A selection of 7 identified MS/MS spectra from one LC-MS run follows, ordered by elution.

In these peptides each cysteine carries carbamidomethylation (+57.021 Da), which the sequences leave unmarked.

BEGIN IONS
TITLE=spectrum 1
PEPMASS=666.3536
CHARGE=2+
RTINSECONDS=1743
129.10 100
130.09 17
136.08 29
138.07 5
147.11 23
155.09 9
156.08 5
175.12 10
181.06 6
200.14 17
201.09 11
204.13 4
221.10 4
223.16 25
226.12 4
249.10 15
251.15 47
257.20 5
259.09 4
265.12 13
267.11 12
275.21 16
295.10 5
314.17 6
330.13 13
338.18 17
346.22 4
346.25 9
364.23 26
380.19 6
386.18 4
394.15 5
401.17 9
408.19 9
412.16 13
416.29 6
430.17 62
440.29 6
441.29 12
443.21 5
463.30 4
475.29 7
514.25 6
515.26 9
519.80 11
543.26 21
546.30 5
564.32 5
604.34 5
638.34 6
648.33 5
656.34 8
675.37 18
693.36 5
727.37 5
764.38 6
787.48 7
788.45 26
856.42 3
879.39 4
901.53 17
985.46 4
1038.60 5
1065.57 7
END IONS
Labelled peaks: 129.10 -> y1-H2O; 130.09 -> y1-NH3; 136.08 -> imm. Y; 147.11 -> y1; 200.14 -> int(AK); 201.09 -> int(AE); 223.16 -> int(HL-CO); 249.10 -> int(EH-H2O); 251.15 -> int(HL); 257.20 -> y2-H2O; 259.09 -> int(EE); 265.12 -> a2; 267.11 -> int(EH); 275.21 -> y2; 314.17 -> int(IAE); 330.13 -> int(AEE); 346.25 -> y3; 364.23 -> int(HLI); 380.19 -> int(EHL); 401.17 -> int(AEEA); 412.16 -> b3-H2O; 430.17 -> b3; 443.21 -> int(IAEE); 475.29 -> y4; 515.26 -> a4; 519.80 -> y9^2; 543.26 -> b4; 604.34 -> y5; 656.34 -> b5; 675.37 -> y6; 727.37 -> b6; 788.45 -> y7; 856.42 -> b7; 901.53 -> y8; 985.46 -> b8; 1038.60 -> y9
Possible peptides:
#1 YEHLIAEEAKK as its M+1 isotope [0.99]
Molecular formula: C60H95N15O19
Protein: Oligopeptide/dipeptide ABC transporter, periplasmic peptide-binding protein, putative (TDE_0985, Q73P15)
Species: Treponema denticola

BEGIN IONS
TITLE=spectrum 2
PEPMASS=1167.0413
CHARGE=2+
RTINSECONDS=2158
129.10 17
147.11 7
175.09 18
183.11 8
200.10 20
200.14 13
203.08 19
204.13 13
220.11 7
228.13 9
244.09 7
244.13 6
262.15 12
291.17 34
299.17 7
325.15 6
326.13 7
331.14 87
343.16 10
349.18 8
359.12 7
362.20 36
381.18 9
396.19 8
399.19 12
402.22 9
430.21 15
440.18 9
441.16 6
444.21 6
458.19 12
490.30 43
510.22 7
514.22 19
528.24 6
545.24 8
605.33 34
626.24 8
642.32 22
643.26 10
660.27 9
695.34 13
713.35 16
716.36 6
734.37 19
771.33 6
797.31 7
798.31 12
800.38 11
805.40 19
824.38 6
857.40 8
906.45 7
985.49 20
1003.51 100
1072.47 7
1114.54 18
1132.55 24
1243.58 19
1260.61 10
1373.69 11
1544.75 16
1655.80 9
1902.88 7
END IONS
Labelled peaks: 129.10 -> y1-H2O; 147.11 -> y1; 175.09 -> a2; 200.10 -> int(AQ); 200.14 -> int(KA); 203.08 -> b2; 204.13 -> y2; 228.13 -> int(QV); 244.09 -> int(DQ); 244.13 -> int(DK); 291.17 -> y3; 299.17 -> int(AQV); 331.14 -> b3; 343.16 -> int(QVD); 359.12 -> int(DDQ); 362.20 -> y4; 399.19 -> int(EPTA); 402.22 -> a4; 430.21 -> b4; 444.21 -> int(AEDK); 458.19 -> int(QVDD); 490.30 -> y5; 514.22 -> int(PTAED); 545.24 -> b5; 605.33 -> y6; 660.27 -> b6; 716.36 -> y7-H2O; 734.37 -> y7; 805.40 -> y8; 906.45 -> y9; 985.49 -> y10-H2O; 1003.51 -> y10; 1072.47 -> b10; 1114.54 -> y11-H2O; 1132.55 -> y11; 1243.58 -> y12-NH3; 1260.61 -> y12; 1373.69 -> y13; 1544.75 -> y15; 1655.80 -> y16-NH3; 1902.88 -> y18
Possible peptides:
#1 MAQVDDQGNLQEPTAEDKASGK as its M+1 isotope [0.99]
Molecular formula: C94H154N28O39S
Protein: Flagellar filament outer layer protein (flaA, Q73M00)
Species: Treponema denticola

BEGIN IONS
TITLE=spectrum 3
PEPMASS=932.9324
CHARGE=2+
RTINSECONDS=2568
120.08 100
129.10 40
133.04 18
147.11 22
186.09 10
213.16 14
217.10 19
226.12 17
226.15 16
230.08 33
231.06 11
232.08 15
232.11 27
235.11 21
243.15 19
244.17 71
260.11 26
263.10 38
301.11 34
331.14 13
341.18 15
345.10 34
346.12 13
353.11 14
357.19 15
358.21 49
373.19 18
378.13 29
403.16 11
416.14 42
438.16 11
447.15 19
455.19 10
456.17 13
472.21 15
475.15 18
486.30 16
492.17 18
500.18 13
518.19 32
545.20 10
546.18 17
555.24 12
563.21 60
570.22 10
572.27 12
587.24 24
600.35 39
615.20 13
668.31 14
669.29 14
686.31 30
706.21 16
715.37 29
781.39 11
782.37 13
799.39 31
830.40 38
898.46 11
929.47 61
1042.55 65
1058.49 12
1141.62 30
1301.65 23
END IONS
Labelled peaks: 120.08 -> imm. F; 129.10 -> y1-H2O; 133.04 -> imm. C(cam); 147.11 -> y1; 186.09 -> int(NA); 213.16 -> int(VI); 226.15 -> y2-H2O; 230.08 -> int(DN); 231.06 -> int(DD); 232.08 -> int(AC); 232.11 -> int(CV-CO); 235.11 -> a2; 243.15 -> int(NK); 244.17 -> y2; 260.11 -> int(CV); 263.10 -> b2; 301.11 -> int(DNA); 331.14 -> int(ACV); 341.18 -> y3-NH3; 345.10 -> int(DDN); 346.12 -> int(NAC); 357.19 -> int(NKN); 358.21 -> y3; 373.19 -> int(CVI); 378.13 -> b3; 416.14 -> int(DDNA); 475.15 -> b4-NH3; 486.30 -> y4; 492.17 -> b4; 545.20 -> b5-H2O; 546.18 -> b5-NH3; 563.21 -> b5; 600.35 -> y5; 706.21 -> b6-NH3; 715.37 -> y6; 830.40 -> y7; 929.47 -> y8; 1042.55 -> y9; 1141.62 -> y10; 1301.65 -> y11
Possible peptides:
#1 FDDNACVIVDDNKNPK as its M+1 isotope [0.99]
Molecular formula: C78H122N22O29S
Protein: Large ribosomal subunit protein uL14 (rplN, Q73PM2)
Species: Treponema denticola

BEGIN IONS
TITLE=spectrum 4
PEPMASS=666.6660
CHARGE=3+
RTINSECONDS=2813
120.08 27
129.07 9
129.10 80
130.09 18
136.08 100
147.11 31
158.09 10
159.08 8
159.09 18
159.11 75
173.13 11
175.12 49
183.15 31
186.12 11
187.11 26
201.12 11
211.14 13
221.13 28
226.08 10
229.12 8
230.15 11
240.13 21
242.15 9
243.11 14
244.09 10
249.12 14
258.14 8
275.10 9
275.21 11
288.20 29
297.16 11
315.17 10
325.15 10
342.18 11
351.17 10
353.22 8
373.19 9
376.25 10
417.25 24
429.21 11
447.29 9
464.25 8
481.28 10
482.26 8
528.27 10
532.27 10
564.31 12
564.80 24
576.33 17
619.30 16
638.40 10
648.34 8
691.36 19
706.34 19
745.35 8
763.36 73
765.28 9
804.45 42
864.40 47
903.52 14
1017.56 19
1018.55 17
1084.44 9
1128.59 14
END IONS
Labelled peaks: 136.08 -> imm. Y; 158.09 -> y1-NH3; 175.12 -> y1; 230.15 -> a2; 240.13 -> b2-H2O; 258.14 -> b2; 288.20 -> y2; 353.22 -> b3-H2O; 417.25 -> y3; 481.28 -> b4-H2O; 482.26 -> b4-NH3; 532.27 -> y4; 619.30 -> y5; 706.34 -> y6; 745.35 -> y7-H2O; 763.36 -> y7; 864.40 -> y8
Possible peptides:
#1 EKIQPISSSYTGSSDELR as its M+1 isotope [0.99]
Molecular formula: C84H137N23O33
Protein: TPR domain protein (TDE_2116, Q73KV1)
Species: Treponema denticola

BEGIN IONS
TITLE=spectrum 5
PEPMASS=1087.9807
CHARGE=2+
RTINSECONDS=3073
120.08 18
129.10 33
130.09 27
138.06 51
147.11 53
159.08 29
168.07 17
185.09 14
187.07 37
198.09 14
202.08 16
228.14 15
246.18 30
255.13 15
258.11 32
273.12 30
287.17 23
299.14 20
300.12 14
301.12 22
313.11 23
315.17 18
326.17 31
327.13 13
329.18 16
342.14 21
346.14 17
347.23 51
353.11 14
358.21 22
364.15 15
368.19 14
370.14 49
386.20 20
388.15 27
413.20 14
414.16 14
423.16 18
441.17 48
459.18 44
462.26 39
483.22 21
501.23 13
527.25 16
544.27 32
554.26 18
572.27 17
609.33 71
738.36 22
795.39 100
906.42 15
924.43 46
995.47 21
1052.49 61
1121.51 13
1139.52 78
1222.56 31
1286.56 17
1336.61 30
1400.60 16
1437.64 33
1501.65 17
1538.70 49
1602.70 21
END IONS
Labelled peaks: 120.08 -> imm. F; 129.10 -> y1-H2O; 130.09 -> y1-NH3; 147.11 -> y1; 159.08 -> a2; 187.07 -> b2; 202.08 -> int(SGG); 228.14 -> int(GGI); 246.18 -> y2; 258.11 -> b3; 273.12 -> int(ASGG); 315.17 -> int(SGGI); 327.13 -> b4-H2O; 329.18 -> int(GGIT); 346.14 -> int(FDT-H2O); 347.23 -> y3; 364.15 -> int(FDT); 441.17 -> b6-H2O; 459.18 -> b6; 462.26 -> y4; 544.27 -> a7; 554.26 -> b7-H2O; 572.27 -> b7; 609.33 -> y5; 738.36 -> y6; 795.39 -> y7; 906.42 -> y8-H2O; 924.43 -> y8; 995.47 -> y9; 1052.49 -> y10; 1121.51 -> y11-H2O; 1139.52 -> y11; 1222.56 -> y12-CH4SO; 1286.56 -> y12; 1336.61 -> y13-CH4SO; 1400.60 -> y13; 1437.64 -> y14-CH4SO; 1501.65 -> y14; 1538.70 -> y15-CH4SO; 1602.70 -> y15
Possible peptides:
#1 ADASGGITTNM(ox)SGAEGEFDTVK as its M+1 isotope [0.99]
Molecular formula: C88H140N24O38S
Protein: Uncharacterized protein (TDE_2751, Q73J25)
Species: Treponema denticola

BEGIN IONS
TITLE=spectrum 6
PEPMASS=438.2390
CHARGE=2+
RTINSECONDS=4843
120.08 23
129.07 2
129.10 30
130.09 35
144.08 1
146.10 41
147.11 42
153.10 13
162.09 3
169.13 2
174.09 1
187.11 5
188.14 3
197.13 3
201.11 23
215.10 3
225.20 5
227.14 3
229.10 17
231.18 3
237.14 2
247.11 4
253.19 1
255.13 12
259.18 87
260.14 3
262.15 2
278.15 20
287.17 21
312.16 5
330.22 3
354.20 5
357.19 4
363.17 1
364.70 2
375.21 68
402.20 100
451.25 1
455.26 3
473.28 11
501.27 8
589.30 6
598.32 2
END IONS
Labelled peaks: 120.08 -> imm. F; 129.10 -> y1-H2O; 130.09 -> y1-NH3; 146.10 -> a1; 147.11 -> y1; 169.13 -> int(VP-CO); 174.09 -> b1; 187.11 -> int(DV-CO); 197.13 -> int(VP); 201.11 -> int(PM-CO); 215.10 -> int(DV); 229.10 -> int(PM); 259.18 -> a2; 260.14 -> y2-H2O; 278.15 -> y2; 287.17 -> b2; 312.16 -> int(DVP); 357.19 -> y3-H2O; 375.21 -> y3; 402.20 -> b3; 473.28 -> a4; 501.27 -> b4; 589.30 -> y5; 598.32 -> b5
Possible peptides:
#1 (+26)-FLDVPMK [0.90]
Protein: Peptidase, M24 family protein (TDE_1482, Q73MM6)
Species: Treponema denticola

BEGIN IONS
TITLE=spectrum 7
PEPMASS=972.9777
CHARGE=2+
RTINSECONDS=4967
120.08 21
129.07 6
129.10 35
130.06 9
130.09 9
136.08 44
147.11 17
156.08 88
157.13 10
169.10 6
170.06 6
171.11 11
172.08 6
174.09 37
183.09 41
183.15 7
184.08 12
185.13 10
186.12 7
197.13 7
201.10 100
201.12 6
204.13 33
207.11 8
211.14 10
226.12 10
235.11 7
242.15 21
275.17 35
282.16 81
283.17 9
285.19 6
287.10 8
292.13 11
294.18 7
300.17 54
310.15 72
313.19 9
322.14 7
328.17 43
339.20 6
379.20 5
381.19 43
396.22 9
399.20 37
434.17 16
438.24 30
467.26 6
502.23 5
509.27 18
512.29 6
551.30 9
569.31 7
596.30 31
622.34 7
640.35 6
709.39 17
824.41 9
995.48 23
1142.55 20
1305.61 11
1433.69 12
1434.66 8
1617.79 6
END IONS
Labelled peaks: 120.08 -> imm. F; 129.10 -> y1-H2O; 130.09 -> y1-NH3; 136.08 -> imm. Y; 147.11 -> y1; 157.13 -> int(AL-CO); 171.11 -> int(VA); 185.13 -> int(AL); 186.12 -> y2-H2O; 201.10 -> a1; 201.12 -> int(LS); 204.13 -> y2; 207.11 -> int(AY-CO); 235.11 -> int(AY); 242.15 -> int(ALG); 275.17 -> y3; 287.10 -> int(GND); 292.13 -> int(GAY); 300.17 -> a2; 310.15 -> b2-H2O; 313.19 -> int(ALGA); 322.14 -> int(SAY); 328.17 -> b2; 381.19 -> b3-H2O; 399.20 -> b3; 434.17 -> int(FGND); 438.24 -> y4; 509.27 -> y5; 512.29 -> b4; 551.30 -> b5-H2O; 569.31 -> b5; 596.30 -> y6; 622.34 -> b6-H2O; 640.35 -> b6; 709.39 -> y7; 824.41 -> y8; 995.48 -> y10; 1142.55 -> y11; 1305.61 -> y12; 1617.79 -> y16
Possible peptides:
#1 (ac)-WVALGAYFGNDLSAYAGK [0.85]
Molecular formula: C92H129N21O26
Protein: Major outer sheath protein (TDE_0405, F7IWF6)
Species: Treponema denticola

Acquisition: The sample under study is from Treponema denticola ATCC 35405. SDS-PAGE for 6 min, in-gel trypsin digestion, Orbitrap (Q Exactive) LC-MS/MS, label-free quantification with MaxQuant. Recorded for this sample: strain: ATCC 35405. The proteins had been digested by trypsin. The peptides were measured on Q Exactive.